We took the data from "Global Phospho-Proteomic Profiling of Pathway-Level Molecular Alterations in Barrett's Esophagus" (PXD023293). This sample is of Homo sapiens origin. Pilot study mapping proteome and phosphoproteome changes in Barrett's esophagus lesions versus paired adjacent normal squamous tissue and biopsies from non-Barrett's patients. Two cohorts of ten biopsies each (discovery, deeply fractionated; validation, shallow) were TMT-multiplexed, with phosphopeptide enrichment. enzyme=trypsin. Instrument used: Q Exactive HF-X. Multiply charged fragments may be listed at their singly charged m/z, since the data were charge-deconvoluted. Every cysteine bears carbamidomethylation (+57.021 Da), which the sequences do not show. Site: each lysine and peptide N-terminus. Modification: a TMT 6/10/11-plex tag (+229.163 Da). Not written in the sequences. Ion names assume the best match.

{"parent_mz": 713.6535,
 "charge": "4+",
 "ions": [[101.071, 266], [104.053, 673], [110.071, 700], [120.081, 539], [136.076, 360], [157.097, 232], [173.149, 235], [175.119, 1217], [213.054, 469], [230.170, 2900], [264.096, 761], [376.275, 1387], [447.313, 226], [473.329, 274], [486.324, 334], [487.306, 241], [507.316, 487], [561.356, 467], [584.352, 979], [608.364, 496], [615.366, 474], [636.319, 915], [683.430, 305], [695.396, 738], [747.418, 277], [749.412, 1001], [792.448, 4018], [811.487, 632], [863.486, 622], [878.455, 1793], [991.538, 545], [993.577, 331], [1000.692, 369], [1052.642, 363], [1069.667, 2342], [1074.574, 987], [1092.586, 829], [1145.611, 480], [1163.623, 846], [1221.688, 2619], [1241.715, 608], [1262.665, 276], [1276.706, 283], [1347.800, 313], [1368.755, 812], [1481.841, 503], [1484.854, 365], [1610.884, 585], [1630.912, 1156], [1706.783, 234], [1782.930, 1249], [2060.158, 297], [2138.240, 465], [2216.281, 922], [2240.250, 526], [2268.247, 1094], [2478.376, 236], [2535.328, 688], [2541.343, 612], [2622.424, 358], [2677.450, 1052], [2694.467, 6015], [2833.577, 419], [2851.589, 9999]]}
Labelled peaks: 175.119 = y1, 584.352 = y5, 1069.667 = y7, 1241.715 = y9, 1630.912 = y12, 2216.281 = y15, 636.319 = b4, 993.577 = b5, 1221.688 = b7, 1368.755 = b8, 1481.841 = b9, 1610.884 = b10, 1782.930 = b12, 2268.247 = b14, 2478.376 = b16, 1052.642 = y7-NH3, 2240.250 = a14, 2851.589 = p, 101.071 = imm. Q, 120.081 = imm. F, 230.170 = tag ion
Ranking:
* GFSDKLDFLEGDQKPLAQR, probability 0.99
Modifications: only the fixed ones; Formula: C120[13C]12H210N29[15N]3O37; Matched intensity: 48%; Bonds covered: 10 of 18; Protein's organism: Homo sapiens; Order taken from the database: G1-D4, L6-D7, G11-D12, Q13-K14, P15-L16, A17-Q18